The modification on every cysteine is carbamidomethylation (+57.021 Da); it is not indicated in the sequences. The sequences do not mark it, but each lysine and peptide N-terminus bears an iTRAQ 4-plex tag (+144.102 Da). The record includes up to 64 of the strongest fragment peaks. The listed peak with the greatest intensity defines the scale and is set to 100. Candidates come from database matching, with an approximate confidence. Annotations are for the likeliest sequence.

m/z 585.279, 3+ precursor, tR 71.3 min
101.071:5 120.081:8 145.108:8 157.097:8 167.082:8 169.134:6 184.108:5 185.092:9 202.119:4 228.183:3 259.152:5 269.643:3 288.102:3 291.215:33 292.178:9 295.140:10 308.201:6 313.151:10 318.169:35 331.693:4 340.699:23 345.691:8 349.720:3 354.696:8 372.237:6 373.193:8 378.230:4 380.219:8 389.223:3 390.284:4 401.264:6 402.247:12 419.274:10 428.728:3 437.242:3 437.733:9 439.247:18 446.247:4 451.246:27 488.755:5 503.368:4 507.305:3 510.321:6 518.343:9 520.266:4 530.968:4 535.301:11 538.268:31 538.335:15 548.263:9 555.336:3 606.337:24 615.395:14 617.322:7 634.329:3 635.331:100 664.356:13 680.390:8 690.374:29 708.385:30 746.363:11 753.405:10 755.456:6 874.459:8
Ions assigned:
101.07 → imm. Q
120.08 → imm. F
145.11 → whole tag
157.10 → internal PS-CO
167.08 → internal PS-H2O
185.09 → internal PS
269.64 → y3++
291.22 → y1
292.18 → b1
295.14 → internal PSQ-H2O
313.15 → internal PSQ
318.17 → y4++
373.19 → y5-H2O++
439.25 → b2
451.25 → y2
510.32 → a3
520.27 → y3-H2O
617.32 → y4-H2O
635.33 → y4
708.39 → b5-H3PO4
746.36 → y5-NH3
Assignment: FFVS(ph)TPSQPSCK selected as M+1
Confidence: likely, 75%
Observed mass: 1752.815 Da (M+1 peak)

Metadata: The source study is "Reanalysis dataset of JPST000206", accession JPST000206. Sampled organism(s): Homo sapiens. Sample conditions: strain: HCT116; material: cells; extract: IMAC phosphopeptide enrichment; itraq mix: metastatic clone (116, 117) and non-metastatic parent clone (114, 115). The proteins were cleaved with trypsin. MS used: LTQ Orbitrap Velos.